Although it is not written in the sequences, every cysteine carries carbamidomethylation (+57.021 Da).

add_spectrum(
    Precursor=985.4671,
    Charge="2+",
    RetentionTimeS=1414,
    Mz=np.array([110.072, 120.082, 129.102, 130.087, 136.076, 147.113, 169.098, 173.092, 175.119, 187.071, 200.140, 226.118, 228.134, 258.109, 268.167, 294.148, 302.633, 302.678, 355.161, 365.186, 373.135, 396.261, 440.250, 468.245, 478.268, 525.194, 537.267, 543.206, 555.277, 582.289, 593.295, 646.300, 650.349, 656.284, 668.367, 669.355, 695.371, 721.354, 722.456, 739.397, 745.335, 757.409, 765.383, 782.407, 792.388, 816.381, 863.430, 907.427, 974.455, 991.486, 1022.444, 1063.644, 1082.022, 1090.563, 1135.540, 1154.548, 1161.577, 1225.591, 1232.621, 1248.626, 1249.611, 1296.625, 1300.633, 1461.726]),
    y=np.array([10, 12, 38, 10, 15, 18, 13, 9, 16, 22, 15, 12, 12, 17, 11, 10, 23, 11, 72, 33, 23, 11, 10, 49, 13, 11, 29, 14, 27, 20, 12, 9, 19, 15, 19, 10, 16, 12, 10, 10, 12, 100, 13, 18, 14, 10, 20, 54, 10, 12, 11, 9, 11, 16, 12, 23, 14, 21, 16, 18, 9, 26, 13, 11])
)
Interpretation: DAADSTLAAYQAAQDIAM[+15.9949]K, probability 0.99
Monoisotopic mass: 1968.9099 Da
Share of listed intensity explained: 34%
Bond coverage: 15 of 18
Neutral mass: 1968.920 Da
Residues the ladder does not order: D1-A2, S5-L7
Identified fragments: [(129.102, "y1-H2O"), (130.087, "y1-NH3"), (136.076, "Y immonium"), (147.113, "y1"), (187.071, "b2"), (258.109, "b3"), (294.148, "y2"), (365.186, "y3"), (373.135, "b4"), (478.268, "y4"), (543.206, "b6-H2O"), (593.295, "y5"), (656.284, "b7-H2O"), (721.354, "y6"), (745.335, "b8"), (792.388, "y7"), (863.430, "y8"), (974.455, "y9-NH3"), (991.486, "y9"), (1154.548, "y10"), (1225.591, "y11"), (1232.621, "y12-CH4SO"), (1296.625, "y12")]

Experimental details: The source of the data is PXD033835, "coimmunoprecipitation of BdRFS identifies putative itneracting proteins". Species of origin: Brachypodium distachyon. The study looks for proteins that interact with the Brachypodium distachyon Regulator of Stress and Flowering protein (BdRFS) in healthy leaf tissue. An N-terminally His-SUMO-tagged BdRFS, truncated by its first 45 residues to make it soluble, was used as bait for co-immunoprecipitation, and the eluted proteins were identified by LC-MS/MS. Conditions of this sample: material: leaf; health: healthy; extract: co-immunoprecipitation eluate, in-gel trypsin digest. The digesting enzyme was trypsin. Tandem mass spectra were obtained on Q Exactive HF by means of HCD fragmentation.